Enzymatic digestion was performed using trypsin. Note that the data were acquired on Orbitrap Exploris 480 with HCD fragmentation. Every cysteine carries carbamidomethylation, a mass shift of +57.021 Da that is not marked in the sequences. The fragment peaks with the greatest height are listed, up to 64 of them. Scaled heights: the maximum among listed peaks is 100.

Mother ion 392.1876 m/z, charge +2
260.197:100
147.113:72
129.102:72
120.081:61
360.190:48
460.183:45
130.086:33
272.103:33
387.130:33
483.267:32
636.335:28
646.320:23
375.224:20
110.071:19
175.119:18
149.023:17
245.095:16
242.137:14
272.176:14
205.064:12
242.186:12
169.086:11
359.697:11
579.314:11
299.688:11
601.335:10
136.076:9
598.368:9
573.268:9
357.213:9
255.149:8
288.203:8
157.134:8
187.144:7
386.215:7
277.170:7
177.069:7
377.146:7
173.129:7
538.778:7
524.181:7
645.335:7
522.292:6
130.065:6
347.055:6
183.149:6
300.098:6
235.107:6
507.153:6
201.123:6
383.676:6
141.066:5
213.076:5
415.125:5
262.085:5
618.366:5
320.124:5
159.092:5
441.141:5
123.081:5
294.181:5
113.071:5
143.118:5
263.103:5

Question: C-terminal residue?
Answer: Lysine, written K.

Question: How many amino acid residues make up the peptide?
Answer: 7 residues long.

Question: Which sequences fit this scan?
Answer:
#1 M[+15.9949]GGFN[+0.9840]LK (confidence 0.99)

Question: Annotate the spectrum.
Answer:
  260.197 y2+
  147.113 y1+
  129.102 y1-H2O+
  120.081 F immonium
  360.190 p-CH4SO++
  460.183 b5-CH4SO+
  130.086 y1-NH3+
  636.335 y6+
  375.224 y3+
  205.064 b2+
  242.186 y2-H2O+
  579.314 y5+
  573.268 b6-CH4SO+
  357.213 y3-H2O+
  177.069 a2+
  377.146 internal GGFN[+0.9840]
  524.181 b5+
  522.292 y4+
  507.153 b5-NH3+
  383.676 p-NH3++
  141.066 b2-CH4SO+
  262.085 b3+
  320.124 internal GFN[+0.9840]